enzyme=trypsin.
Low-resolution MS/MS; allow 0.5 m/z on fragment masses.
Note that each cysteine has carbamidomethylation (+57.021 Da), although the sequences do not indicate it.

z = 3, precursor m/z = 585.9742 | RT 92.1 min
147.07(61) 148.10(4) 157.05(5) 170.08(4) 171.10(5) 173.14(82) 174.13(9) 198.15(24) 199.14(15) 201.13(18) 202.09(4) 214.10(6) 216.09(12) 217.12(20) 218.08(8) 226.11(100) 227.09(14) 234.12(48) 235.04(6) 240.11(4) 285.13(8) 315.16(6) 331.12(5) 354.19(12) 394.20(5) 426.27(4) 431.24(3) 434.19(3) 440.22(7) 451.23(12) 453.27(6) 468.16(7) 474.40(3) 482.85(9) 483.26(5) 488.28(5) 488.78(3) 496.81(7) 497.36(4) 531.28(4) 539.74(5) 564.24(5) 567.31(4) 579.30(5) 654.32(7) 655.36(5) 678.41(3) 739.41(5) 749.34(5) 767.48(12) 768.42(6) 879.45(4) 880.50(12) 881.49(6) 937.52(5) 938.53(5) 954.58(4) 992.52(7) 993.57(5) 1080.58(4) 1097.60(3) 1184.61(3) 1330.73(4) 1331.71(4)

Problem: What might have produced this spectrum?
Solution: SLPQPQKVNSILGCSQ
Match probability: 0.99

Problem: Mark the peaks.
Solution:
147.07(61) [y1] 148.10(4) [none] 157.05(5) [none] 170.08(4) [none] 171.10(5) [none] 173.14(82) [a2] 174.13(9) [none] 198.15(24) [none] 199.14(15) [none] 201.13(18) [b2] 202.09(4) [none] 214.10(6) [none] 216.09(12) [y2-H2O] 217.12(20) [y2-NH3] 218.08(8) [none] 226.11(100) [none] 227.09(14) [none] 234.12(48) [y2] 235.04(6) [none] 240.11(4) [none] 285.13(8) [none] 315.16(6) [none] 331.12(5) [none] 354.19(12) [none] 394.20(5) [y3] 426.27(4) [b4] 431.24(3) [none] 434.19(3) [y4-NH3] 440.22(7) [none] 451.23(12) [y4] 453.27(6) [none] 468.16(7) [none] 474.40(3) [none] 482.85(9) [none] 483.26(5) [none] 488.28(5) [none] 488.78(3) [none] 496.81(7) [b9^2] 497.36(4) [none] 531.28(4) [none] 539.74(5) [none] 564.24(5) [y5] 567.31(4) [none] 579.30(5) [none] 654.32(7) [none] 655.36(5) [none] 678.41(3) [none] 739.41(5) [none] 749.34(5) [none] 767.48(12) [none] 768.42(6) [none] 879.45(4) [none] 880.50(12) [none] 881.49(6) [none] 937.52(5) [none] 938.53(5) [none] 954.58(4) [none] 992.52(7) [b9] 993.57(5) [b9+i] 1080.58(4) [none] 1097.60(3) [none] 1184.61(3) [none] 1330.73(4) [y12] 1331.71(4) [y12+i]

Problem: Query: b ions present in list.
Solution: b2, b4 and b9.

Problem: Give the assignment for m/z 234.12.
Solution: At m/z 234.12: y2, corresponding to the last 2 residues (SQ), charge 1+.

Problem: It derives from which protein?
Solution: Hemopexin (Hpx, Q91X72), residues 445 to 460.